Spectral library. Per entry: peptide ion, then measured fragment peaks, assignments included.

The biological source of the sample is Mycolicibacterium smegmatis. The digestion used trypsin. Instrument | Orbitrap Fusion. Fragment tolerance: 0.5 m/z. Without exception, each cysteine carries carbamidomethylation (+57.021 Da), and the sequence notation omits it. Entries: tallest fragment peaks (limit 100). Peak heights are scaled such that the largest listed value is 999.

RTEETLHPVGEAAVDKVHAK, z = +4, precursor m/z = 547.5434
127.12 44
129.15 539 a1+ or y1-H2O+
130.10 248
131.20 39
136.10 41
143.11 79
147.16 354 y1+
148.21 38
155.12 36
156.03 34
157.14 79
158.15 39
159.15 42
164.07 27
166.07 62
169.15 668
170.12 55
171.13 31
175.13 99
181.21 224
183.15 67
185.28 30
187.15 107
197.14 246
198.20 40
199.21 36
200.13 88
201.02 71
203.17 28
209.11 725
210.15 66
215.07 36
218.21 340 y2+
219.19 37
221.18 34
223.15 31
226.19 131
227.16 120
228.08 37
235.19 54
237.16 146
238.10 41
244.19 69
254.19 201
258.09 102
262.17 113
291.76 82 y5++
308.16 101
315.16 85
332.20 112
337.21 128 y3-H2O+
355.25 599 y3+
356.30 123 y3+ isotope
383.25 274
420.40 175
426.36 94
434.39 779 b7++ or y8++
435.37 119
436.33 100
452.33 99
454.32 375 y4+
480.35 165
516.32 184 b4+
518.50 363
525.36 141
532.47 309 b9++
551.45 173
561.01 273 b10++
582.45 243 y5+
611.60 258
617.37 301 b5+
625.58 999 b11++
626.48 130
650.35 213
660.86 579 b12++ or y13++
661.69 487
696.59 272 b13++
697.50 488 y6+
702.45 560
703.36 246
730.40 816 b6+
731.40 284 b6+ isotope
763.44 77
770.40 65
796.52 116 y7+
797.57 72 y7+ isotope
823.45 90
839.54 272
840.54 100
850.45 102 b7-NH3+ or y8-NH3+
867.56 904 y8+
868.52 419 y8+ isotope
869.52 134
886.69 178
893.52 38
938.67 46 y9+
948.55 60
957.54 122
958.60 44
996.73 32
P(correct): 99%

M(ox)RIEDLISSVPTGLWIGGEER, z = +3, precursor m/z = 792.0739
120.16 61 a1+
129.17 137
130.10 164
136.10 196
143.14 85
147.00 61
155.08 85
157.08 115
159.14 331 immonium W
169.14 103
171.19 145
175.09 290 y1+
181.17 72
183.17 115
185.21 146
186.18 122
187.11 232
199.12 161
200.15 152
201.15 63
211.14 107
213.25 81
215.15 73
227.20 89
228.12 66
235.20 102
238.07 98
242.11 65
256.13 125
287.17 77
288.20 90
299.09 86
300.11 126
304.21 164 y2+
341.26 221
355.18 61
369.21 110
374.03 125
388.45 67
403.35 67
412.25 95
422.34 63
430.38 85
444.48 211 b7++
474.21 64
478.89 95
487.53 87
490.20 102 y4+
522.39 86
547.28 337 y5+
548.24 97 y5+ isotope
555.38 86
570.97 179
596.99 114
602.41 140
603.43 76
608.02 252 y11++
646.53 80
658.46 64
660.32 261 y6+
661.25 309 b5+
662.30 126 b5+ isotope
668.20 90
710.47 84
774.37 772 b6+
775.41 472 b6+ isotope
776.49 84
788.31 92
829.55 94
846.47 332 y7+
847.43 160 y7+ isotope
856.50 75
881.63 69
887.52 123 b7+
931.49 77
956.60 100
957.42 93
959.70 93
961.69 87
970.44 91
979.48 106 y18++
997.55 92
1016.52 177 y9+
1043.50 351 b9-H2O+
1044.56 221
1061.48 117 b9+
1068.71 104
1069.73 122
1076.38 102
1096.61 120
1117.65 118 y10+
1132.74 123
1140.62 71
1142.88 75
1160.63 171 b10+
1161.55 131 b10+ isotope
1197.61 94 y11-NH3+
1214.64 999 y11+
1215.64 703 y11+ isotope
1216.63 187
P(correct): 99%

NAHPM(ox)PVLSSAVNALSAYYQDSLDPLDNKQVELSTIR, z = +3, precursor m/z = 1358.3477
129.20 57
135.98 62
158.06 48
175.10 206 y1+
186.27 59
191.15 36
191.99 36
200.74 45
215.12 35
235.14 51
245.07 121
246.05 39
260.04 51
299.12 47
300.31 47
305.18 313 b3-H2O+
306.92 56
321.96 49
323.21 365 b3+
324.13 68
353.35 58
371.18 65 y3-H2O+
382.19 54 b7++
389.36 90 y3+
401.99 44
413.40 78
423.18 59
426.30 65
456.15 58
457.14 64
476.32 157 y4+
477.28 83
503.18 70
529.27 61
539.22 87 a5+
545.36 71
552.85 75
561.19 129 b11++
568.24 82
594.32 111 y10++
611.14 221 b12++
624.27 63
643.86 65
645.36 64
654.18 76
660.04 87
668.37 83
695.60 87
696.34 91
703.43 214 b14++
704.25 117
718.31 130 y6+
719.71 125
746.84 74
748.58 254
757.54 999
780.81 57
794.96 53
815.42 81
817.38 102 y7+
818.28 95
870.23 59
871.36 52
876.47 102 b8+
881.91 40
901.50 46
914.67 157 y16++
938.74 49
945.59 186 y8+
946.36 111
963.21 52
973.39 94
1006.43 60
1029.51 54
1064.53 90
1084.56 42
1121.43 59 b11+
1122.70 41
1152.88 41
1167.67 55
1172.01 35
1187.69 68 y10+
1188.69 75
1199.57 78
1262.66 87 b35+++
1285.57 89
1297.75 135
1318.33 70
1323.64 89
1332.10 140
1333.44 76
1338.05 64
1353.05 116
1417.44 37
1503.56 38
1513.91 36
1732.83 46
1753.28 35
1863.87 55
1877.93 44
P(correct): 98%

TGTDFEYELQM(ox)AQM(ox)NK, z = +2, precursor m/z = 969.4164
129.07 629 y1-H2O+
130.02 421
136.12 491 immonium Y
143.06 236
147.14 267 y1+
157.14 396
159.14 762 b2+
171.10 333
173.11 273
175.13 999
185.16 746
186.11 361
187.05 314
199.15 351
200.17 363
201.21 248
215.18 421
216.05 258
217.03 208
232.14 439 a3+
235.04 391
242.07 440
247.14 223
249.12 325
256.13 490
260.14 425 b3+
261.16 712 y2+
263.09 397
284.17 520
298.85 389
313.96 334
343.21 297
347.20 432
357.21 601
359.13 279
375.19 526 b4+
389.21 328
408.15 552 y3+
438.17 334
456.20 373
475.32 384
476.19 377
494.25 455
504.24 562 b5-H2O+
519.30 443
522.19 368 b5+
530.22 411
571.22 317
575.29 317
589.13 349
596.64 309
603.71 309
607.30 590 y5+
623.30 389
633.19 532
669.18 385
680.86 337
690.38 587
694.41 291
701.44 374
732.69 307
741.32 314
752.28 331
754.39 853 y6+
758.04 734
769.32 354
787.27 326
789.89 542
796.35 351 b7-H2O+
801.59 339
850.84 317
865.51 459
866.50 603
867.42 467
872.12 468
882.38 417 y7+
914.68 378
931.42 916
937.21 313
938.11 346
963.09 303
995.69 385 y8+
996.55 249 y8+ isotope
1030.63 248
1038.34 220 b9-H2O+
1039.38 214
1044.56 224
1060.49 613
1068.46 231
1117.56 301
1124.34 499 y9+
1134.65 308
1159.71 545
1206.01 202
1223.67 705
1287.53 414 y10+
1288.56 336 y10+ isotope
1352.63 313
1368.60 200
1369.74 383
P(correct): 99%

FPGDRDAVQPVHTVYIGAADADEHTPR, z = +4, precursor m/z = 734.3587
120.24 132
129.15 205
130.20 108
136.07 310 immonium Y
141.12 94
143.20 84
157.07 145
158.03 132
159.09 188
169.10 262
171.16 81
173.13 83
175.10 413 y1+
176.08 145
183.10 102
185.09 77
187.12 112
195.19 165
201.21 129
202.19 83
207.23 88
209.17 103
211.07 86
221.21 243
231.16 300
232.17 119
235.17 112
239.17 179
240.12 98
245.08 79 b2+
249.09 287
255.52 235
272.21 319 y2+
302.24 498 b3+
311.25 138
320.23 158 y5++
329.30 125
359.25 112
364.19 103
373.24 221 y3+
374.19 105
377.59 144
413.23 173 y7++
419.20 100
420.44 275
434.32 93
460.04 119
469.05 141
493.88 322 b9++
501.34 167
510.33 269 y4+
511.30 152
516.26 121
542.27 124
561.79 123
570.64 124
574.08 94
628.56 108
635.52 125
639.35 168 y5+
640.17 250
647.44 366
660.71 231
698.44 236
702.08 327 b13-H2O++
711.19 278
713.13 274
718.38 312
726.43 999 y20+++
789.43 474
825.47 180 y7+
826.39 134
830.47 103 a8+
839.50 129
842.71 152
858.45 120 b8+
859.46 144
862.34 93
919.58 120
928.31 150
936.51 273
937.55 144
940.54 133 y8+
968.49 124 b9-H2O+
986.50 362 b9+
987.45 204 b9+ isotope
989.56 106
1011.54 157 y9+
1020.61 151
1050.55 421
1077.65 100
1139.62 176 y11+ or b22-H2O++
1140.60 106
1149.58 186
1154.73 118
1155.94 176
1182.66 157 b11+
1183.68 154
1220.65 114
1312.80 147
P(correct): 99%

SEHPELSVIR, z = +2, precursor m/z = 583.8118
129.14 37
130.12 39
136.11 16
143.22 10
147.17 22
156.06 40
157.05 18
158.28 13
159.04 18
173.14 16
175.10 89 y1+
176.00 15
183.09 14
185.15 19
189.18 37 a2+
199.18 23 b2-H2O+
201.13 16
217.13 22 b2+
218.13 16
219.19 14
221.30 11
227.13 43
228.11 13
235.06 44
239.18 13
249.24 25
267.16 44
288.14 29 y2+
295.14 38
310.17 23
318.18 56
336.12 224 b3-H2O+
340.18 27
346.19 20
354.22 222 b3+
355.09 20 b3+ isotope
395.20 17
407.38 103 y7++
409.24 16
430.28 19
454.29 15
466.97 131 y8-H2O++
474.32 56 y4+
475.95 164 y8++
498.34 17
508.35 21
518.08 16
526.25 20
557.20 23
575.14 22
580.24 18
587.46 105 y5+
588.36 15 y5+ isotope
639.42 11
691.33 12
697.21 14
698.45 14
716.53 97 y6+
717.61 24 y6+ isotope
762.49 16
795.50 31 y7-H2O+
796.45 31
810.40 21
812.92 20
813.52 999 y7+
814.53 220 y7+ isotope
815.50 18
950.56 34 y8+
992.69 11
1020.65 15
P(correct): 99%